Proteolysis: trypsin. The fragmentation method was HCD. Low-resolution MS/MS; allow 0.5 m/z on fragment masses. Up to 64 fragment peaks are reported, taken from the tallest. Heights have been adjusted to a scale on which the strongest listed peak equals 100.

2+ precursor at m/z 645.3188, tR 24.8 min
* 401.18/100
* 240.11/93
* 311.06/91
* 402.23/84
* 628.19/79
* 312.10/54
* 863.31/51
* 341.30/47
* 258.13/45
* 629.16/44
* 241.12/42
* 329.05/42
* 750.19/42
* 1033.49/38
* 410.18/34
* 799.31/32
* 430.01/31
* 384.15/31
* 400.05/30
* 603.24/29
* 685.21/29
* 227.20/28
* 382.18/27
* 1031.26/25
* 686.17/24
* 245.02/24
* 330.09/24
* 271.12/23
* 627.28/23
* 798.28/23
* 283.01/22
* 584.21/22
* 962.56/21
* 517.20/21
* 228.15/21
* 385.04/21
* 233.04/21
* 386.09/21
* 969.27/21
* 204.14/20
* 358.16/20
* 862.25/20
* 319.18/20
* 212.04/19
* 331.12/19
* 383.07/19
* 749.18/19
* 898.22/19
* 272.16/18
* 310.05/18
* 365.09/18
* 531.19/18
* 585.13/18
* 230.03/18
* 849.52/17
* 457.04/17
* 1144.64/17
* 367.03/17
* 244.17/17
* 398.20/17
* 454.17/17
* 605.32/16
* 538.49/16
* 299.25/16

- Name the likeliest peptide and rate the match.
  EQAVLFM[Oxidation]NHGK [99%]

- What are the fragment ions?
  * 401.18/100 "unassigned"
* 240.11/93 "b2-H2O"
* 311.06/91 "b3-H2O"
* 402.23/84 "unassigned"
* 628.19/79 "unassigned"
* 312.10/54 "unassigned"
* 863.31/51 "unassigned"
* 341.30/47 "y3"
* 258.13/45 "b2"
* 629.16/44 "unassigned"
* 241.12/42 "unassigned"
* 329.05/42 "b3"
* 750.19/42 "unassigned"
* 1033.49/38 "unassigned"
* 410.18/34 "b4-H2O"
* 799.31/32 "unassigned"
* 430.01/31 "unassigned"
* 384.15/31 "unassigned"
* 400.05/30 "unassigned"
* 603.24/29 "unassigned"
* 685.21/29 "unassigned"
* 227.20/28 "unassigned"
* 382.18/27 "unassigned"
* 1031.26/25 "unassigned"
* 686.17/24 "unassigned"
* 245.02/24 "unassigned"
* 330.09/24 "unassigned"
* 271.12/23 "unassigned"
* 627.28/23 "unassigned"
* 798.28/23 "unassigned"
* 283.01/22 "unassigned"
* 584.21/22 "unassigned"
* 962.56/21 "unassigned"
* 517.20/21 "unassigned"
* 228.15/21 "unassigned"
* 385.04/21 "unassigned"
* 233.04/21 "unassigned"
* 386.09/21 "unassigned"
* 969.27/21 "unassigned"
* 204.14/20 "y2"
* 358.16/20 "unassigned"
* 862.25/20 "y7"
* 319.18/20 "unassigned"
* 212.04/19 "unassigned"
* 331.12/19 "unassigned"
* 383.07/19 "unassigned"
* 749.18/19 "y6"
* 898.22/19 "unassigned"
* 272.16/18 "unassigned"
* 310.05/18 "unassigned"
* 365.09/18 "unassigned"
* 531.19/18 "unassigned"
* 585.13/18 "unassigned"
* 230.03/18 "a2"
* 849.52/17 "unassigned"
* 457.04/17 "unassigned"
* 1144.64/17 "unassigned"
* 367.03/17 "unassigned"
* 244.17/17 "unassigned"
* 398.20/17 "unassigned"
* 454.17/17 "unassigned"
* 605.32/16 "unassigned"
* 538.49/16 "unassigned"
* 299.25/16 "unassigned"

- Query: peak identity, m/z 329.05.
  m/z 329.05 = b3; the first 3 residues (EQA), charge 1+.

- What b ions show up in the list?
  b2 and b3.

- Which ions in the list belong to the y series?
  y2, y3, y6 and y7.